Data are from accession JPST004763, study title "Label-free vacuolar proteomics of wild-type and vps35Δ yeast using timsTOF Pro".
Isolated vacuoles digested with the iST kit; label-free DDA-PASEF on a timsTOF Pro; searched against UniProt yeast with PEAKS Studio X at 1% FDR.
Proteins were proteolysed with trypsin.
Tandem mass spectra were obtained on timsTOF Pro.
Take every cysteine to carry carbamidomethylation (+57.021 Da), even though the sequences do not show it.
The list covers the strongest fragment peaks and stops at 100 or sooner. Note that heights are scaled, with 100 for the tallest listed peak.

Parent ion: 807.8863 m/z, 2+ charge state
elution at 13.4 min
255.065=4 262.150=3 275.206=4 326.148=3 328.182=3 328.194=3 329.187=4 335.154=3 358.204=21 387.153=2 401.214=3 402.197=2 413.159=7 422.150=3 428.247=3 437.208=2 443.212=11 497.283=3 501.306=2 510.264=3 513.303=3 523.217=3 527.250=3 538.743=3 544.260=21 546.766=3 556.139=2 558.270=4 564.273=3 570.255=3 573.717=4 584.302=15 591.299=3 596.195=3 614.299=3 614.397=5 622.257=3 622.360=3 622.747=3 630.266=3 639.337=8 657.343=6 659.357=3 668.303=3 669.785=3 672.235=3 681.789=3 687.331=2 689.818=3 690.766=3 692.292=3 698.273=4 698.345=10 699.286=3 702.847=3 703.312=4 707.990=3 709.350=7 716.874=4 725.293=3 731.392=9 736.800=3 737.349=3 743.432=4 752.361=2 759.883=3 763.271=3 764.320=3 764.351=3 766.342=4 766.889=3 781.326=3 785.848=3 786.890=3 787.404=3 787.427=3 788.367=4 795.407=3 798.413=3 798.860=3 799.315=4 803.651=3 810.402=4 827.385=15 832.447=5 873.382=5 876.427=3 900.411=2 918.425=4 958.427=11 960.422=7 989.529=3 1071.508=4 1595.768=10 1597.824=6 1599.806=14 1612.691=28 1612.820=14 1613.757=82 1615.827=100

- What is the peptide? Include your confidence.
  IVDDTIMENPEPNK
P(correct): 99%

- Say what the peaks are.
  328.182 = b3, 358.204 = y3, 443.212 = b4, 527.250 = y9-H2O²⁺, 544.260 = b5, 584.302 = y5, 639.337 = b6-H2O, 657.343 = b6, 698.345 = y6, 827.385 = y7, 958.427 = y8, 1071.508 = y9

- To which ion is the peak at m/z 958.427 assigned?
  What appears at m/z 958.427 is y8, namely the last 8 residues (MENPEPNK), charge 1+.

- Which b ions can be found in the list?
  b3, b4, b5 and b6.